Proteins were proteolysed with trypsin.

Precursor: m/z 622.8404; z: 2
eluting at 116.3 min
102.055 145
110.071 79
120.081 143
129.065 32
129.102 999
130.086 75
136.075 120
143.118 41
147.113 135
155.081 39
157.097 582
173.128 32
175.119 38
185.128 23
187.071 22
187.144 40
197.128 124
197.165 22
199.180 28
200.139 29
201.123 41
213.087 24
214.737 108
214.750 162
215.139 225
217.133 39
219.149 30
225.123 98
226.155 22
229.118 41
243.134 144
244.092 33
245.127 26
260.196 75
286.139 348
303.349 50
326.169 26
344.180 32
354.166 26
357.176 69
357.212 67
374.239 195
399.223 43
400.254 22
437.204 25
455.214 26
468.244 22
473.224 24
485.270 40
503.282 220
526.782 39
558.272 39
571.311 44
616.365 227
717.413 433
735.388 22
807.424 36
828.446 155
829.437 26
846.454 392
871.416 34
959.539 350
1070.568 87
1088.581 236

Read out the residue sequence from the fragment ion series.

A precursor at m/z 622.8404 with charge 2+ means a neutral mass of 1243.666 Da.

The y ions, taken from the C-terminus, build up from water plus a proton (19.018):
y1 147.113: +128.095 = K
y2 260.196: +113.083 = L/I
y3 374.239: +114.043 = N
y4 503.282: +129.043 = E
y5 616.365: +113.083 = L/I
y6 717.413: +101.048 = T
y7 846.454: +129.041 = E
y8 959.539: +113.085 = L/I
y9 1088.581: +129.042 = E
From the last y ion to the intact peptide (MH+): 156.09 = a gap that could be R, or G + V

b series from the N-terminal end, starting value H+ (1.007):
b(n) 157.097: +156.090 = a gap that could be R, or G + V
b(n) 286.139: +129.042 = E
b(n) 399.223: +113.084 = L/I

The steps fix [156.090]ELETLENLK, where a mass stands for residues that they leave open. Read L as L or I.

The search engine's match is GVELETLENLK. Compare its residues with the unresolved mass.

156.090: GV, 156.090 by calculation
The peptide's calculated mass is 1243.666 Da.

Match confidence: 0.99
Interpreted peaks:
imm. E	102.06
a2	129.10
y1-17	130.09
y1	147.11
b2	157.10
int. TL-28	187.14
int. TL-18	197.13
int. VE-28	201.12
int. TL	215.14
int. EL-18	225.12
int. VE	229.12
int. EL	243.13
int. EN	244.09
y2	260.20
b3	286.14
int. LET-18	326.17
int. LET	344.18
int. LEN	357.18
y3-17	357.21
y3	374.24
b4	399.22
int. ELET	473.22
y4-18	485.27
y4	503.28
y5	616.37
y6	717.41
y7-18	828.45
y7-17	829.44
y7	846.45
y8	959.54
y9-18	1070.57
y9	1088.58